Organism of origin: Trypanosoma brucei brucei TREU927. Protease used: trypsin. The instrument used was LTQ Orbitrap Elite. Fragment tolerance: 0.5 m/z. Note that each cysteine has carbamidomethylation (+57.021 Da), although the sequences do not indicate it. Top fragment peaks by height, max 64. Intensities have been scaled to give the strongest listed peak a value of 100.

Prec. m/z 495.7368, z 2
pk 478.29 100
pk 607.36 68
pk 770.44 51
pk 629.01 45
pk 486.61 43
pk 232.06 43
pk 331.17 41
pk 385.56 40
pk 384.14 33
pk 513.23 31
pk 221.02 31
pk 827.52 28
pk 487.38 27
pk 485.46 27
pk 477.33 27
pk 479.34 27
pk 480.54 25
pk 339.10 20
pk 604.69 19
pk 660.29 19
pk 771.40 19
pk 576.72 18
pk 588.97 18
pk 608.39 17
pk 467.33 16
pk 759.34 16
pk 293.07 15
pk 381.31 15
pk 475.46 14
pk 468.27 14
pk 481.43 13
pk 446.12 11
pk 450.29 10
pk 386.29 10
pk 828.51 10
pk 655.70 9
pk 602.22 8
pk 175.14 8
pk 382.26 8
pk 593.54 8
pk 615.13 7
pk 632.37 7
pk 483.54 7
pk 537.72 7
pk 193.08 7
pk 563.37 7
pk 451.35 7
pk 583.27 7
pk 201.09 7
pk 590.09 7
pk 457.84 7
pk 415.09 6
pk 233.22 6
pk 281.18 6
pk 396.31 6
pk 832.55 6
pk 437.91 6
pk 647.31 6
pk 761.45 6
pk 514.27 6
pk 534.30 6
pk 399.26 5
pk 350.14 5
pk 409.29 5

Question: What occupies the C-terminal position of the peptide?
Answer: Arginine (R).

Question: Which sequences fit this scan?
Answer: YGYEFVGR
Conf.: 0.99
Other candidates: none

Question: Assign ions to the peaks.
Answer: 175.14 y1, 193.08 a2, 221.02 b2, 232.06 y2, 331.17 y3, 384.14 b3, 385.56 y6^2+, 478.29 y4, 479.34 y4 iso1, 486.61 prec-H2O^2+, 513.23 b4, 514.27 b4 iso1, 607.36 y5, 608.39 y5 iso1, 632.37 a5, 660.29 b5, 759.34 b6, 770.44 y6, 771.40 y6 iso1, 827.52 y7, 828.51 y7 iso1

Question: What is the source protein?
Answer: Dihydrolipoamide dehydrogenase, putative (Tb03.26J7.650, Q580K3), residues 394 to 401.

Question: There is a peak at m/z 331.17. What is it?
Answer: m/z 331.17 represents y3, namely the last 3 residues (VGR), charge 1+.

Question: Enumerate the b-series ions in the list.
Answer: b2, b3, b4, b5 and b6.

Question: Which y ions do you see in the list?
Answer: y1, y2, y3, y4, y5, y6 and y7.